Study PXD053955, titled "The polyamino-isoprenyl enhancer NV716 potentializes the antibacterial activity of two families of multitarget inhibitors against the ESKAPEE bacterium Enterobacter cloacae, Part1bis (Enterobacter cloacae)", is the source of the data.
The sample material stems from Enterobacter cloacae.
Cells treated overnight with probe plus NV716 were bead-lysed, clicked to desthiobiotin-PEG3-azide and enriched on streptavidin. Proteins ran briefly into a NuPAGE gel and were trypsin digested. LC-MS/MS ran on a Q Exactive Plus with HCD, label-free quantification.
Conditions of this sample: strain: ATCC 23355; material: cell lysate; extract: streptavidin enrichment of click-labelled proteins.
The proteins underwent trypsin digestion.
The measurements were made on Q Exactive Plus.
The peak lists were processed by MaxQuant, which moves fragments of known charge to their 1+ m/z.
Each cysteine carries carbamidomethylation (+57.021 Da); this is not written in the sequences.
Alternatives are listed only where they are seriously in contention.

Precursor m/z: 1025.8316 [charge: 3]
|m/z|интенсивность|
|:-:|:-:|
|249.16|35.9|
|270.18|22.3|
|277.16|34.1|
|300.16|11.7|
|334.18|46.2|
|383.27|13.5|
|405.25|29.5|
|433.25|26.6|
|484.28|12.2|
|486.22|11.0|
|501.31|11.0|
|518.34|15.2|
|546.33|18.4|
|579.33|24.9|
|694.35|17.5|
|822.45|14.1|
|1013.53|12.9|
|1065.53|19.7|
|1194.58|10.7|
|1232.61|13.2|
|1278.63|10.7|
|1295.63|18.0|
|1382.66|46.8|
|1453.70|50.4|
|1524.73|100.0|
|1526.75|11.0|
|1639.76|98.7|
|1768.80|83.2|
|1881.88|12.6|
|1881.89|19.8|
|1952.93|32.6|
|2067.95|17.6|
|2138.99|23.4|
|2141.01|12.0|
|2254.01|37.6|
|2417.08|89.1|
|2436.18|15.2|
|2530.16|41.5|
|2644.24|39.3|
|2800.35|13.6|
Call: YLGVLLYDADAIEN[Deamidated]AASTENEKDLYQR
Confidence: confident
Chemical formula: C135H207N33O49
Precursor error: +0.3 ppm
Bonds covered: 19 of 26
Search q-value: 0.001
From protein: nitrate reductase (quinone) (narH, A0A427KG92)
Residues: 268-294
Taxon: Enterobacter cloacae
Neutral mass: 3074.473 Da
Residues the ladder does not order: Y1-L2, Y7-D8, T18-E19, N20-E21, L24-R27
Marked peaks:
579.33  y4
694.35  y5
822.45  y6
1065.53  y8
1295.63  y10
1382.66  y11
1453.70  y12
1524.73  y13
1639.76  y14
1768.80  y15
1881.88  y16
1952.93  y17
2067.95  y18
2138.99  y19
2417.08  y21
2530.16  y22
277.16  b2
334.18  b3
433.25  b4
546.33  b5
249.16  a2
405.25  a4
518.34  a5
270.18  LGV internal
300.16  DAI internal
383.27  LGVL internal